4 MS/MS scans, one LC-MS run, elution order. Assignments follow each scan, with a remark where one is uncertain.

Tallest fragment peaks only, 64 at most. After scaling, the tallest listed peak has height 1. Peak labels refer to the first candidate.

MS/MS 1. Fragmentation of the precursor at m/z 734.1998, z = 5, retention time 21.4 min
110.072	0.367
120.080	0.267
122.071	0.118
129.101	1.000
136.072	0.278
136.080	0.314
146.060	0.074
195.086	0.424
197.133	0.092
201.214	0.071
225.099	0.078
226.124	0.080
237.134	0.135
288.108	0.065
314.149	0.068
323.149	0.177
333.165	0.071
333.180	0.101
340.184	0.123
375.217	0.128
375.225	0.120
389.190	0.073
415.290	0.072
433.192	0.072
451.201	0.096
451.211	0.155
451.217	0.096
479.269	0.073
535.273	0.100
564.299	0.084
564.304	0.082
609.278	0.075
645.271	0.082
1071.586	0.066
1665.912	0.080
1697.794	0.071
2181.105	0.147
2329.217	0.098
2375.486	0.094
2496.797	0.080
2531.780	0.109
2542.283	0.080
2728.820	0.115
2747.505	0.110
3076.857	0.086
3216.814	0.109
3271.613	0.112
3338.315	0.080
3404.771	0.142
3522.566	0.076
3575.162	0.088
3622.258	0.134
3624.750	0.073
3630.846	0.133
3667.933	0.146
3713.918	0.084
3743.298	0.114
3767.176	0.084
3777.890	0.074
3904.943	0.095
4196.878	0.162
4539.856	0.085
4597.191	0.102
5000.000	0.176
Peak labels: none
Top candidate: none found
Observed mass: 3665.963 Da

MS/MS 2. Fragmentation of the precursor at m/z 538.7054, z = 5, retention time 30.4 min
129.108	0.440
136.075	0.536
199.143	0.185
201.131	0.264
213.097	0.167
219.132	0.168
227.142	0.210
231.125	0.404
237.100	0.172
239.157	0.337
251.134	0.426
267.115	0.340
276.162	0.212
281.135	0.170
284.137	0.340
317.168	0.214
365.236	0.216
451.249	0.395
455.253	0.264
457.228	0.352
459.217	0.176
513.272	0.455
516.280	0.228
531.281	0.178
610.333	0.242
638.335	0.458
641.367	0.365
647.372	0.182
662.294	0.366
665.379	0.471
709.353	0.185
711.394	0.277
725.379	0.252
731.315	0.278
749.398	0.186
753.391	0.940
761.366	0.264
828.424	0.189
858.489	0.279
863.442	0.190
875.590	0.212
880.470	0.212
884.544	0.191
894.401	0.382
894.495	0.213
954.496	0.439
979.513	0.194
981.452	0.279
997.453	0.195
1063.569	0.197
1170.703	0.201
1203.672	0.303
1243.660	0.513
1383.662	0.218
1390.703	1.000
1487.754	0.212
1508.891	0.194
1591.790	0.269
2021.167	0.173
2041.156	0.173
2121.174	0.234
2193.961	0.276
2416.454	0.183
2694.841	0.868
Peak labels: none
Top candidate: no peptide assigned
Observed mass: 2688.491 Da

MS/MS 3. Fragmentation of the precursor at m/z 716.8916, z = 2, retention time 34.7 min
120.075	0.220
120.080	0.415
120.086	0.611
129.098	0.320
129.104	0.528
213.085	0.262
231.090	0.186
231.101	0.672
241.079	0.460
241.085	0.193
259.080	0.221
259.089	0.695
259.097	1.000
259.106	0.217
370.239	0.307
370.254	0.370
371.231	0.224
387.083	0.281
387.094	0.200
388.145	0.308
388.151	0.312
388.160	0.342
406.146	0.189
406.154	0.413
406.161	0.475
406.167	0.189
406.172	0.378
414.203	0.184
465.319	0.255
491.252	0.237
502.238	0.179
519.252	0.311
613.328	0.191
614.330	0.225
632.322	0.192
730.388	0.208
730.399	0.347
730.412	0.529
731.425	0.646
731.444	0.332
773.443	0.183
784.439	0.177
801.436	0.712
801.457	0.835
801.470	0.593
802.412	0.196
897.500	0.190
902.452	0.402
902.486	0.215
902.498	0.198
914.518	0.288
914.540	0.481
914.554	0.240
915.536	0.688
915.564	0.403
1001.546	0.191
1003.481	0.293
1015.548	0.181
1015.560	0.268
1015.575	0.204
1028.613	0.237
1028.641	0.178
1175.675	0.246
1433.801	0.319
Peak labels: imm F (120.08); a2 (231.10); b2-H2O (241.08); b2 (259.09); b3-H2O (388.15); b3 (406.16); y4-H2O (414.20); a4 (491.25); b4 (519.25); b5-H2O (614.33); b5 (632.32); y7 (730.41); y8-NH3 (784.44); y8 (801.46); y9-NH3 (897.50); y9 (914.54); b9 (1001.55)
Top candidate: EEFLIAGKLQDGL 0.99
Protein match: Metalloproteinase inhibitor 1 (TIMP1, P01033)
Species: Homo sapiens
Observed mass: 1431.769 Da

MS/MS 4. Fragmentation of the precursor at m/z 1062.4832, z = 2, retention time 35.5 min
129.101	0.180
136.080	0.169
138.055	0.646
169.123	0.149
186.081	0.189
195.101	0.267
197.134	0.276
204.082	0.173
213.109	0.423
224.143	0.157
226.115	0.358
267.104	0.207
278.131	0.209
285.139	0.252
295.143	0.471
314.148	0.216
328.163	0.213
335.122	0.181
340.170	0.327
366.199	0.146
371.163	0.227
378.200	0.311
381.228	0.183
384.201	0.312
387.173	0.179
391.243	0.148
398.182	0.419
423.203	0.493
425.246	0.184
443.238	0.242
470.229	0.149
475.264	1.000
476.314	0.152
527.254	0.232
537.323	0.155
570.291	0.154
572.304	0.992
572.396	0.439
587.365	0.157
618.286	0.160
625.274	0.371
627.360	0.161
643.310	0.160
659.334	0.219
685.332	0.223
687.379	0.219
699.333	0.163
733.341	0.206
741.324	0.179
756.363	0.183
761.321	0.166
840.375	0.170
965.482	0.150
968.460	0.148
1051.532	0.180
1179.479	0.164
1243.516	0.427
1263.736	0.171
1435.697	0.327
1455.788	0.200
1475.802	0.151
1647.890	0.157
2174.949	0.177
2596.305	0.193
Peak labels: none
Top candidate: unassigned
Observed mass: 2122.952 Da

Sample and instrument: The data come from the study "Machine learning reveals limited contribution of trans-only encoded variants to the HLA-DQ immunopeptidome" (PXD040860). The sample under study is from Homo sapiens. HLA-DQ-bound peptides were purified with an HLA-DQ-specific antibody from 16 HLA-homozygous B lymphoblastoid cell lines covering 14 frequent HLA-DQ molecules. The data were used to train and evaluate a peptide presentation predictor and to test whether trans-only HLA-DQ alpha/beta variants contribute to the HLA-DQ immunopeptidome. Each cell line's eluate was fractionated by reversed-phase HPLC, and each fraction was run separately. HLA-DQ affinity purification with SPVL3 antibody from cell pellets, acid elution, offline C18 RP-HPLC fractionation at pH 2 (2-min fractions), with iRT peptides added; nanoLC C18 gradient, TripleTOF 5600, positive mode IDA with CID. Conditions of this sample: run type: fraction series; strain: IHW09043; material: HLA-homozygous B lymphoblastoid cells; medium: RPMI with 15% fetal bovine serum and sodium pyruvate; extract: HLA-DQ-bound peptides (SPVL3 antibody affinity eluate); fraction: RP-HPLC fraction 24. No protease step here; the peptides were measured undigested. The spectra were recorded on TripleTOF 5600.